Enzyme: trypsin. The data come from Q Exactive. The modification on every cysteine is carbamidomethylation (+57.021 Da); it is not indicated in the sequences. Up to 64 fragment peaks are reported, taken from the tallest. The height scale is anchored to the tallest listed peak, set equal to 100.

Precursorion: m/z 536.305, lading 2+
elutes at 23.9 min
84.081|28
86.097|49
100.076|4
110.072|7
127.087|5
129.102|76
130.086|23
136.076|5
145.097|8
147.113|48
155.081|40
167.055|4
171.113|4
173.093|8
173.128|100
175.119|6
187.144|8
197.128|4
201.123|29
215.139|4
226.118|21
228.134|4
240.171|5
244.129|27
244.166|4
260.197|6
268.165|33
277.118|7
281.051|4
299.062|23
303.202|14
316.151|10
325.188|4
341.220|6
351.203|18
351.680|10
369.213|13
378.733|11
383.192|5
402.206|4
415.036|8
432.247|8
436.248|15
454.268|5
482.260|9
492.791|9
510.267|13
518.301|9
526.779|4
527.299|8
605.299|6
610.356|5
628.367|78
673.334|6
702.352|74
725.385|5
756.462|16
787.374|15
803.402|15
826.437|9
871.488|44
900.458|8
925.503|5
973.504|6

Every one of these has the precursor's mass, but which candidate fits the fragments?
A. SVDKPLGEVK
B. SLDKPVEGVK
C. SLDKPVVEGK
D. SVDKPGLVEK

(B)

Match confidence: 0.99
Ions assigned: {"84.081": "imm K-NH3", "86.097": "imm L/I", "129.102": "y1-H2O", "130.086": "y1-NH3", "147.113": "y1", "173.128": "a2", "197.128": "internal-PV", "201.123": "b2", "244.129": "internal-DK", "303.202": "y3", "316.151": "b3", "378.733": "y7^2+", "383.192": "internal-PVEG", "432.247": "y4", "436.248": "y8^2+", "454.268": "internal-LDKP", "482.260": "internal-PVEGV", "492.791": "y9^2+", "527.299": "precursor-H2O^2+", "610.356": "y6-H2O", "628.367": "y6", "756.462": "y7", "826.437": "b8", "871.488": "y8", "925.503": "b9"}
Probable second peptide in the scan: ATINYPHEK (2+), giving b2 173.093, y4 510.267, y5 673.334, y6 787.374, y7 900.458